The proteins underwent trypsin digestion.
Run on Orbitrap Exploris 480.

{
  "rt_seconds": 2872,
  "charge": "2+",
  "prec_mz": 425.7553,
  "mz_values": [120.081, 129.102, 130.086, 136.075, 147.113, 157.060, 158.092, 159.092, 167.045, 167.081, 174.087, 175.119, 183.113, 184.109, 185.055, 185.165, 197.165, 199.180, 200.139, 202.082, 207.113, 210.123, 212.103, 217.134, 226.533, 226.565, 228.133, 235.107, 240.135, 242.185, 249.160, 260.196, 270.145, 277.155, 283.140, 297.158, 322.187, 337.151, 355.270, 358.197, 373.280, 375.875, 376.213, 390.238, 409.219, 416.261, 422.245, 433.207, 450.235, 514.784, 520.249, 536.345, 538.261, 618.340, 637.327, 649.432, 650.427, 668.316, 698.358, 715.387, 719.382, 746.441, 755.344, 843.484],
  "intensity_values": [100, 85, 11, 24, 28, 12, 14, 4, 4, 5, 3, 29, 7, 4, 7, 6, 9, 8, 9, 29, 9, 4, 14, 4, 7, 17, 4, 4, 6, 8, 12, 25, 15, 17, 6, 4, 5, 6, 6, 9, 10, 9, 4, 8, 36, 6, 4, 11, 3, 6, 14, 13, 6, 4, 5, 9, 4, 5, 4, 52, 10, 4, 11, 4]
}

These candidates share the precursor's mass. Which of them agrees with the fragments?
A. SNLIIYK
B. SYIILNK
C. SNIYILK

C, i.e. SNIYILK. Matched b and y fragment ions: 4 for A, 1 for B and 6 for C.

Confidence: high, 99%
Explained peaks: 129.102: y1-H2O, 130.086: y1-NH3, 136.075: imm Y, 147.113: y1, 174.087: a2, 185.055: b2-NH3, 202.082: b2, 242.185: y2-H2O, 260.196: y2, 297.158: b3-H2O, 355.270: y3-H2O, 373.280: y3, 390.238: IYI internal, 536.345: y4, 649.432: y5, 746.441: y6-NH3